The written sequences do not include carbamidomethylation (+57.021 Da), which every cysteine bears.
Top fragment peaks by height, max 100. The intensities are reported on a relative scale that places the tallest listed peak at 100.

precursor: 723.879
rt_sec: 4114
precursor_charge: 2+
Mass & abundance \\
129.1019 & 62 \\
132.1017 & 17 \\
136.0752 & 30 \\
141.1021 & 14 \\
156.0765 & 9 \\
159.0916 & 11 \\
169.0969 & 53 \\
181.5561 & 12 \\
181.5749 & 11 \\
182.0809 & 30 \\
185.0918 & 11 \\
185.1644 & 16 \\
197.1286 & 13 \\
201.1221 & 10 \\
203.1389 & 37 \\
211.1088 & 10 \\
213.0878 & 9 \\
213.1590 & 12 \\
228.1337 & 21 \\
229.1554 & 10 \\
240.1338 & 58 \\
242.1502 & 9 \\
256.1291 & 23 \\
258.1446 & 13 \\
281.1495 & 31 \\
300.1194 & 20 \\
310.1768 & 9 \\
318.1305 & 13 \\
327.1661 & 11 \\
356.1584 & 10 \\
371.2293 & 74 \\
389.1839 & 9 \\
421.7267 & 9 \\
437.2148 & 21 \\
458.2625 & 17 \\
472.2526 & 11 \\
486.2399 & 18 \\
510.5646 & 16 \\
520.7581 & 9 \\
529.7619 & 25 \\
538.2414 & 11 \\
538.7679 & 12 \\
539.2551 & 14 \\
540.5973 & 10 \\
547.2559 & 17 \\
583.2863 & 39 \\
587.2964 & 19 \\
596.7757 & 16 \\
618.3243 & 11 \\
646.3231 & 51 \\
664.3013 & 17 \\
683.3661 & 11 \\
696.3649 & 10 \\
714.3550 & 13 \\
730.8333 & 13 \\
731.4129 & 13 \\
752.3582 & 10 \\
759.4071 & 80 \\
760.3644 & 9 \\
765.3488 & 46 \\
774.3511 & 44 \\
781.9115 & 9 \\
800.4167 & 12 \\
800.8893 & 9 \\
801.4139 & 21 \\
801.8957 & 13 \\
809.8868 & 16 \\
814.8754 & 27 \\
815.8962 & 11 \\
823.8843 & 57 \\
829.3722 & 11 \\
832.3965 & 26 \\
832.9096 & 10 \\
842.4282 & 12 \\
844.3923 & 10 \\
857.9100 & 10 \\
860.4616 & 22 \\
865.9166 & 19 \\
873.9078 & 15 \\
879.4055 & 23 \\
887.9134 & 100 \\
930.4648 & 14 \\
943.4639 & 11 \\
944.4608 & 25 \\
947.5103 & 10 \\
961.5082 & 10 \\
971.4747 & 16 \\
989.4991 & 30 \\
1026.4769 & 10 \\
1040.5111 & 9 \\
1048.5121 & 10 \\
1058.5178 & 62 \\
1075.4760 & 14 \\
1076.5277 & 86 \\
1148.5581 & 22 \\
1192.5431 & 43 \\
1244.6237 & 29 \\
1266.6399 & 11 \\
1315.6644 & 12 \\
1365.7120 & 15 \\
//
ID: KEASMVITESPAAL (prob. 99%)
Mods: none | Molecular formula: C62H107N15O22S | Monoisotopic mass: 1445.7436 Da | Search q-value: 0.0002 | Species: Homo sapiens | Order taken from the database: K1-E2, A3-M5, P11-A12
Matched peaks:
132.1017 y1
203.1389 y2
371.2293 y4
458.2625 y5
258.1446 b2
547.2559 b5
646.3231 b6
759.4071 b7
860.4616 b8
989.4991 b9
1076.5277 b10
538.7679 b10^2
1244.6237 b12
1315.6644 b13
240.1338 b2-H2O
421.7267 b8-H2O^2
1058.5178 b10-H2O
529.7619 b10-H2O^2
618.3243 a6
731.4129 a7
961.5082 a9
256.1291 int. SPA
300.1194 int. TES-H2O
318.1305 int. TES
327.1661 int. SPAA
389.1839 int. ASMV

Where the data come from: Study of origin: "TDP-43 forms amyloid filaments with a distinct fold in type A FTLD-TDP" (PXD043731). The analysed material came from Homo sapiens. Protein digestion was performed with chymotrypsin. Recorded with HCD fragmentation (instrument: Orbitrap Eclipse).